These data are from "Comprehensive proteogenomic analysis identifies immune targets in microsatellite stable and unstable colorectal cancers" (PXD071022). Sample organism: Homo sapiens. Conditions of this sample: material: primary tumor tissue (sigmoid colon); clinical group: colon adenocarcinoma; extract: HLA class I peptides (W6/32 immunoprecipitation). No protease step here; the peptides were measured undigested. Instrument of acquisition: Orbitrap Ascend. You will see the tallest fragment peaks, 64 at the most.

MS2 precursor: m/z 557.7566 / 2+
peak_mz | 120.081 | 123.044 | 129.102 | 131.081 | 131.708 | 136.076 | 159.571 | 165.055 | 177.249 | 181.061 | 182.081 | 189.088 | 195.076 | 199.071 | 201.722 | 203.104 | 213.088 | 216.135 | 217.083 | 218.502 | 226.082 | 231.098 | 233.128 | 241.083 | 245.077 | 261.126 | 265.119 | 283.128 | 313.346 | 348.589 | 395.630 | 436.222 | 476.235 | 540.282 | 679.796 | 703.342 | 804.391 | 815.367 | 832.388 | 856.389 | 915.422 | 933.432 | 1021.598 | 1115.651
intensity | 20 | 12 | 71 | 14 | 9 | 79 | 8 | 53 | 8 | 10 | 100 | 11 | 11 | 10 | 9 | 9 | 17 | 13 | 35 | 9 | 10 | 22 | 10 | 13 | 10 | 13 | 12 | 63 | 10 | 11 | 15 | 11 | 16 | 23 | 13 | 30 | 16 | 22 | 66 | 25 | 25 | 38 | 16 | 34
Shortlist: {"KEQGPYETY": "firm"}
Modified residues: none | Theoretical neutral mass: 1113.4979 Da | Explained intensity: 51% | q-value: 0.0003 | From protein: Ribonucleoside-diphosphate reductase large subunit (RRM1, P23921) | Precursor neutral mass: 1113.499 Da | Residues whose order the peaks leave open: K1-P5
Annotated peaks:
182.081: y1
136.076: Y immonium
832.388: b7
283.128: y2
933.432: b8
703.342: b6
915.422: b8-H2O
540.282: b5
231.098: internal ET
213.088: internal ET-H2O
804.391: a7
261.126: internal PY
265.119: y2-H2O
233.128: internal PY-CO
203.104: internal ET-CO